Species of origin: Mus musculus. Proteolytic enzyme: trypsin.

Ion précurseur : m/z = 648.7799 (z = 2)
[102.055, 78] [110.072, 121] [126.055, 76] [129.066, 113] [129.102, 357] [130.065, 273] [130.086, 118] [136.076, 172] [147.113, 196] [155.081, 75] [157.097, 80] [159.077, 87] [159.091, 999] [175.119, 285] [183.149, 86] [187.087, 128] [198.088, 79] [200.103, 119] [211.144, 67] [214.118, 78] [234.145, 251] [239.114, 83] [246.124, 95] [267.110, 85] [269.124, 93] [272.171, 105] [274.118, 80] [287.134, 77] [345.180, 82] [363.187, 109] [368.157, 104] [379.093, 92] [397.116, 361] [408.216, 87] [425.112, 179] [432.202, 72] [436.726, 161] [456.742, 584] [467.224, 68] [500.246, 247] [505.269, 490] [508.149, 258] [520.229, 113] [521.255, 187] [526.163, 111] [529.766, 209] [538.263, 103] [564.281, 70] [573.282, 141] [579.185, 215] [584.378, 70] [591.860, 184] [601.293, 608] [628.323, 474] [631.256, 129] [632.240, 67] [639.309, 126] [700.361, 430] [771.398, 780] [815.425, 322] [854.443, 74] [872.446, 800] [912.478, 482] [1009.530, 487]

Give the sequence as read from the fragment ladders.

Given a precursor m/z of 648.7799 and a charge of 2+, the neutral mass equals 1295.545 Da.

With water plus a proton (19.018) as the starting point, the y ladder from the C-terminus reads:
y1 147.113: +128.095 = K
y2 234.145: +87.032 = S
y3 363.187: +129.042 = E
y4 500.246: +137.059 = H
y5 601.293: +101.047 = T
y6 700.361: +99.068 = V
y7 771.398: +71.037 = A
y8 872.446: +101.048 = T
MH+ minus the last y ion: 424.11 = an open gap

b series, reading in from the N-terminus, initial value a proton (1.007):
b ion 425.112: +424.105 = an open gap
b ion 526.163: +101.051 = T

Combined: (424.105 Da)TAVTHESK. These steps give only the mass of each gap.

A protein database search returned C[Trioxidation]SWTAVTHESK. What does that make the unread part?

The gap of 424.105 is C[Trioxidation]SW, calculated 424.105.
The peptide's calculated mass is 1295.545 Da.

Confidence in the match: 0.90
Fragment assignments:
147.113	y1
234.145	y2
363.187	y3
500.246	y4
601.293	y5
700.361	y6
771.398	y7
872.446	y8
436.726	y8++
529.766	y9++
573.282	y10++
425.112	b3
526.163	b4
129.102	y1-H2O
130.086	y1-NH3
345.180	y3-H2O
854.443	y8-H2O
521.255	y9-NH3++
564.281	y10-H2O++
508.149	b4-H2O
579.185	b5-H2O
397.116	a3
239.114	TH internal
246.124	SW-CO internal
267.110	HE internal
274.118	SW internal
368.157	THE internal
467.224	VTHE internal
102.055	imm(E)
110.072	imm(H)
159.091	imm(W)